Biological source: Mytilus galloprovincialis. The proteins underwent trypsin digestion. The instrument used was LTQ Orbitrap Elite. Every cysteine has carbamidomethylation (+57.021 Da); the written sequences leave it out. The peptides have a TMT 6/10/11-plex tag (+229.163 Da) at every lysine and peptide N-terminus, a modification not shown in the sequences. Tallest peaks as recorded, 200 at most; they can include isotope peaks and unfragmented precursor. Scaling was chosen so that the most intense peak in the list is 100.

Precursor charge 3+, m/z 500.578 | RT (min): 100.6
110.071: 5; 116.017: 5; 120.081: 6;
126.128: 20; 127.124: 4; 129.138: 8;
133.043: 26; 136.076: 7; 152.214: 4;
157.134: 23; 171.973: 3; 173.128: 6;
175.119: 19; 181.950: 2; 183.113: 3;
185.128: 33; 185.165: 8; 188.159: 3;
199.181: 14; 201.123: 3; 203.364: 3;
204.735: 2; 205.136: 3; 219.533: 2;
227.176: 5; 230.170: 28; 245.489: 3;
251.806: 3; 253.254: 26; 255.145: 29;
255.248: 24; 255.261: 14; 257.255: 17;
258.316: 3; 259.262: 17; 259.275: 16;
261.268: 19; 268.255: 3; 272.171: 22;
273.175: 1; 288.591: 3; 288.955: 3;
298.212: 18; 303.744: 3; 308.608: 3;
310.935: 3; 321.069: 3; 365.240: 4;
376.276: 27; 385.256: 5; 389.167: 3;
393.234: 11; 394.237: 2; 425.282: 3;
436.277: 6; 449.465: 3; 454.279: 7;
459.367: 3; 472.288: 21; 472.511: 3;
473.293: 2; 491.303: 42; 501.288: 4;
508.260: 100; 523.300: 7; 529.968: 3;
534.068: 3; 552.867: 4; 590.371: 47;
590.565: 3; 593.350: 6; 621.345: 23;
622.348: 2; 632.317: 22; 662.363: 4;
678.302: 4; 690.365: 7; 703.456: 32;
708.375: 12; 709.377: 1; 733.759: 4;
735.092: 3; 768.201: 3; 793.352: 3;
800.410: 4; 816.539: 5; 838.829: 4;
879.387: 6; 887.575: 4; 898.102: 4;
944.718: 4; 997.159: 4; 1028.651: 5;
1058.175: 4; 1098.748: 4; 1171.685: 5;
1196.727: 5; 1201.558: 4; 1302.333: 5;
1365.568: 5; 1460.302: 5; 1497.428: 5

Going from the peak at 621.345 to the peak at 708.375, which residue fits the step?
The gap comes to 87.030. The residue that fits is serine (S), residue mass 87.032.

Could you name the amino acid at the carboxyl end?
Arginine (R)

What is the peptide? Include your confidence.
{"YDLSCCSLPR": "high"}

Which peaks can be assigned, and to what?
[(126.128, "tag reporter"), (127.124, "tag reporter"), (129.138, "tag reporter"), (133.043, "Imm-C(cam)"), (136.076, "Imm-Y"), (175.119, "y1"), (230.170, "cleaved tag"), (255.145, "y2-NH3"), (272.171, "y2"), (273.175, "y2 13C"), (365.240, "a1"), (385.256, "y3"), (393.234, "b1"), (394.237, "b1 13C"), (454.279, "y4-H2O"), (472.288, "y4"), (473.293, "y4 13C"), (508.260, "b2"), (593.350, "a3"), (621.345, "b3"), (622.348, "b3 13C"), (632.317, "y5"), (690.365, "b4-H2O"), (708.375, "b4"), (709.377, "b4 13C"), (879.387, "y7")]

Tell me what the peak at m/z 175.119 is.
The peak at m/z 175.119 is the ion y1, which here means the last residue (R), charge 1+.

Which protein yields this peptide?
Uncharacterized protein (MGAL_10B030133, A0A8B6GHG6), residues 101 to 110; number of other genes with the same peptide: 1.